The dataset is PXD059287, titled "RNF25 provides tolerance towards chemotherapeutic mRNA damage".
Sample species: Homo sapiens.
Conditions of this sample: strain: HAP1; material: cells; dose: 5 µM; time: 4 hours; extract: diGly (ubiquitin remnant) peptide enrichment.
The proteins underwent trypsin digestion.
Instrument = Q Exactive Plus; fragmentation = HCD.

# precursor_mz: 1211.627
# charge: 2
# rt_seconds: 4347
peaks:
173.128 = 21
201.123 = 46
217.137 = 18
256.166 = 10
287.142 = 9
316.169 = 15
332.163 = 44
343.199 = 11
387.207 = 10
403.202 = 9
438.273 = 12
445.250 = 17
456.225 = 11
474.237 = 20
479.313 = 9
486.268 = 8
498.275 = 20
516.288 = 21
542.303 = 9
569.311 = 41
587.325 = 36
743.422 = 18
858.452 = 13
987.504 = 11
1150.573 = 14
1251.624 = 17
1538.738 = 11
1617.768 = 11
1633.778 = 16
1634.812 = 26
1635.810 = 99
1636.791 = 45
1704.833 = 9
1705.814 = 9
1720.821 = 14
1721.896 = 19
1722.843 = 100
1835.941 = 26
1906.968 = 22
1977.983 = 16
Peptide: TVMIAAISPSSLTYEDTYNTLK[Label:2H(4)] [0.99]
Modified residues: a SILAC label on K22 | Elemental formula: C107H168[2H]4N24O37S | Calculated monoisotopic mass: 2421.2287 Da | Matched intensity: 76% | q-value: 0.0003 | Species: Homo sapiens | Measured neutral mass: 2421.239 Da | Stretches of unproven order: T1-V2, S10-L12, T17-Y18, N19-K22
Marked peaks:
173.128 → a2
201.123 → b2
256.166 → int(IAA)
316.169 → int(MIA)
332.163 → b3
343.199 → int(AAIS)
387.207 → int(MIAA)
445.250 → b4
479.313 → y4
498.275 → b5-18
516.288 → b5
569.311 → b6-18
587.325 → b6
743.422 → y6
858.452 → y7
987.504 → y8
1150.573 → y9
1251.624 → y10
1538.738 → y13
1617.768 → y14-18
1635.810 → y14
1704.833 → y15-18
1705.814 → y15-17
1722.843 → y15
1835.941 → y16
1906.968 → y17
1977.983 → y18